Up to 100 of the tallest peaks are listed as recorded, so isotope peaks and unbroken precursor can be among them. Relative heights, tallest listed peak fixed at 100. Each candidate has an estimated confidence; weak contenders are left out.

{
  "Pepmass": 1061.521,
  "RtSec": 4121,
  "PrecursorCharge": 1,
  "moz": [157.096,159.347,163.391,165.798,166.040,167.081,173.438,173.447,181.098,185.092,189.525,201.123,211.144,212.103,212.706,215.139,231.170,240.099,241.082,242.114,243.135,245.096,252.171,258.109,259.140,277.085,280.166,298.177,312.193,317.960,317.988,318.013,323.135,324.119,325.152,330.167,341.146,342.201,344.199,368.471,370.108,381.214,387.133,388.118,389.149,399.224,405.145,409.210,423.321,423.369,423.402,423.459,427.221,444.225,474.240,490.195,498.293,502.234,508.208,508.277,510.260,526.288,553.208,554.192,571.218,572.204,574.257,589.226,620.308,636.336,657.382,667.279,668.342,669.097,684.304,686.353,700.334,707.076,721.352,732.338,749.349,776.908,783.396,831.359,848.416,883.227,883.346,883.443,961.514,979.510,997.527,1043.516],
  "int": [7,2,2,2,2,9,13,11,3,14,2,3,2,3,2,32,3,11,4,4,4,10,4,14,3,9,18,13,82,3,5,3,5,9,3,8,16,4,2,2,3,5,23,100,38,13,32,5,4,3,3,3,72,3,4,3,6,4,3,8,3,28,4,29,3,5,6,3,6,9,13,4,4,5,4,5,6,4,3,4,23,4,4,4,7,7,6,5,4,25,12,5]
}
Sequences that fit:
* QEM(ox)PSLEVI (90%)
PTMs: oxidation on M3 | Molecular formula: C45H76N10O17S | Matched intensity: 13% | Bonds covered: 4 of 8 | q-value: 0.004 | Protein match: Cilia- and flagella-associated protein 410 (CFAP410, O43822) | Protein positions: 37-45 | Observed mass: 1060.514 Da | Stretches of unproven order: Q1-E2, P4-S5, L6-E7, V8-I9
Assignments:
231.17 y2
657.38 y6
258.11 b2
405.15 b3
589.23 b5
831.36 b7
342.20 y3-H2O
341.15 b3-CH4SO
571.22 b5-H2O
572.20 b5-NH3
684.30 b6-H2O
997.53 prec-CH4SO
1043.52 prec-H2O

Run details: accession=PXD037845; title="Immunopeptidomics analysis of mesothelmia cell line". The sample is from Homo sapiens. Cryomilled cells lysed in IGEPAL buffer; HLA-I complexes captured with W6/32 antibody, eluted with 10% acetic acid, RP-HPLC fractionated into 48 fractions concatenated to 10; nanoLC C18 Orbitrap Fusion DDA, HCD, no enzyme. Sample preparation did not include digestion with a protease. Spectra were acquired on Orbitrap Fusion.